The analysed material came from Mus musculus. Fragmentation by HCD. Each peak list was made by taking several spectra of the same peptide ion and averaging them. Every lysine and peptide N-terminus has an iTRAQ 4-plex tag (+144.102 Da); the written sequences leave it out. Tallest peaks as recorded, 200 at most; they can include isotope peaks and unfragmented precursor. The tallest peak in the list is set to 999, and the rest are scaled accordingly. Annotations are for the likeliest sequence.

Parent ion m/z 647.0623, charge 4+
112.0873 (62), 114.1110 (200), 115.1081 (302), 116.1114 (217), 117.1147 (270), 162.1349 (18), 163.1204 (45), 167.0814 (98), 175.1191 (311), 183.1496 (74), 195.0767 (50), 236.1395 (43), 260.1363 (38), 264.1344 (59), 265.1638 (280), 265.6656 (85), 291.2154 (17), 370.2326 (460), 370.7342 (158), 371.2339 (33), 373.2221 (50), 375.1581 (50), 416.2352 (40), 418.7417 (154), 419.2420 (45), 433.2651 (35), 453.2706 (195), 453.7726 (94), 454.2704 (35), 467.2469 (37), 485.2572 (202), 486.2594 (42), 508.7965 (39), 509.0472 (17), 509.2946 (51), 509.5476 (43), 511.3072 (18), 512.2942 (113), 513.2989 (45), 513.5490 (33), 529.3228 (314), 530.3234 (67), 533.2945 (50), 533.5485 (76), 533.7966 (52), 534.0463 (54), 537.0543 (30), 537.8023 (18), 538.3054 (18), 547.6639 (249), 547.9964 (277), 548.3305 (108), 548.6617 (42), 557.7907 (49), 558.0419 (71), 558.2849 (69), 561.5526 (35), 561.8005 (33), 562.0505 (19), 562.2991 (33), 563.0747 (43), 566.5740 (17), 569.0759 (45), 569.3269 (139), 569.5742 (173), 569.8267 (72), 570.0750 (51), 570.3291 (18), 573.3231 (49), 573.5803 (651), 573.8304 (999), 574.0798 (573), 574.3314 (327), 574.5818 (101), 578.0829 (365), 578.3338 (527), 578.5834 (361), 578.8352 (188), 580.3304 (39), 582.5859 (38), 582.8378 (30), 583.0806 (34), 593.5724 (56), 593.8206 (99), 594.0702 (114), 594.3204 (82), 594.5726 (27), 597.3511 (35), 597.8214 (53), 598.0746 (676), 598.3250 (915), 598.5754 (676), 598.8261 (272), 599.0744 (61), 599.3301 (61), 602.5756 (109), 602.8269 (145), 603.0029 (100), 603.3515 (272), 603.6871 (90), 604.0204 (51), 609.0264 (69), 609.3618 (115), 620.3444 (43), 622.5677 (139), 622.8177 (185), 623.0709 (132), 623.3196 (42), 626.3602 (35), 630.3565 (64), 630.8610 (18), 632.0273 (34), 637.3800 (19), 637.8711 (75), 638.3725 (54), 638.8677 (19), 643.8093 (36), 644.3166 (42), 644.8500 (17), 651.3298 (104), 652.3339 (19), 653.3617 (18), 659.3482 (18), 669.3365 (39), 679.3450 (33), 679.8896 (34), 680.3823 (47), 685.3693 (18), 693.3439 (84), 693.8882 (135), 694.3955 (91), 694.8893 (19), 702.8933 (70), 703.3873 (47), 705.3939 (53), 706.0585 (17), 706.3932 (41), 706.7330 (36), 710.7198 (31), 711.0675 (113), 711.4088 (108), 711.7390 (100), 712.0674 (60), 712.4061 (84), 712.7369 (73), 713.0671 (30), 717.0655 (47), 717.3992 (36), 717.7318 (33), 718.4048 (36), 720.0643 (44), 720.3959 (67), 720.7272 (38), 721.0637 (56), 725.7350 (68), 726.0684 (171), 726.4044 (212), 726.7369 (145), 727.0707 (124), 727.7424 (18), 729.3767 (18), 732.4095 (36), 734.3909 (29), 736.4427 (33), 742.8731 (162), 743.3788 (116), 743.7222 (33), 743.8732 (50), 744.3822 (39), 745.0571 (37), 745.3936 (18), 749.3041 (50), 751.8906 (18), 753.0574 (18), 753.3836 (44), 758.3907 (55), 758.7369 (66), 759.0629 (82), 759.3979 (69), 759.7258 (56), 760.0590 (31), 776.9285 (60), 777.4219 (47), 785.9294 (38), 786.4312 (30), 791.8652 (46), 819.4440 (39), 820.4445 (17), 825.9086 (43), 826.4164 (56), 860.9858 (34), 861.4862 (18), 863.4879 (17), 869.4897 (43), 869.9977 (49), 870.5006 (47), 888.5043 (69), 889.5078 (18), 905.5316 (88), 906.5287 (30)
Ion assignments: y1 +R 175.12, y4 +PTR 529.32, y4(2+) 265.16, y6(2+) +PL 370.23, b1 +D 260.14, b2 +R 416.24, b12(2+) 791.87, y4-H2O 511.31, y4-NH3 512.29, y8-H3PO4 905.53, y8-H3PO4(2+) 453.27, y11-H3PO4(2+) 609.36, y12-H3PO4(2+) 637.87, b3-H3PO4 485.26, b5-H3PO4 749.30, b5-H3PO4(2+) 375.16, b10-H3PO4(2+) 643.81, b11-H3PO4(2+) 693.34, b12-H3PO4(2+) 742.87, precursor-H3PO4(4+) 622.57, internal-PLRGN 538.31, internal-PLRGNV 637.38, immonium R-NH3 112.09, reporter ion 114.11, reporter ion 115.11, reporter ion 116.11, reporter ion 117.11, y4(2+) iso1 265.67, y6(2+) iso1 370.73, y6(2+) iso2 371.23, y8-H3PO4(2+) iso1 453.77, y8-H3PO4(2+) iso2 454.27, b3-H3PO4 iso1 486.26, y4-NH3 iso1 513.30, y4 iso1 530.32, precursor-H3PO4(4+) iso1 622.82, precursor-H3PO4(4+) iso2 623.07, precursor-H3PO4(4+) iso3 623.32, y12-H3PO4(2+) iso1 638.37, y12-H3PO4(2+) iso2 638.87, b10-H3PO4(2+) iso1 644.32, b12-H3PO4(2+) iso1 743.38, b12-H3PO4(2+) iso2 743.87, b12-H3PO4(2+) iso3 744.38, y8-H3PO4 iso1 906.53
Likeliest peptide: DRS[Phospho]PS[Phospho]PLRGNVVPS[Phospho]PLPTRR (99%)
Modifications: phosphorylation on S3, phosphorylation on S5 and phosphorylation on S14
Formula: C98[13C]3H176N34[15N]O38P3
Calculated monoisotopic mass: 2584.2199 Da
Bond coverage: 6 of 19
Species: Mus musculus
Order taken from the database: S3-V12, P13-S14, P15-L16, P17-R19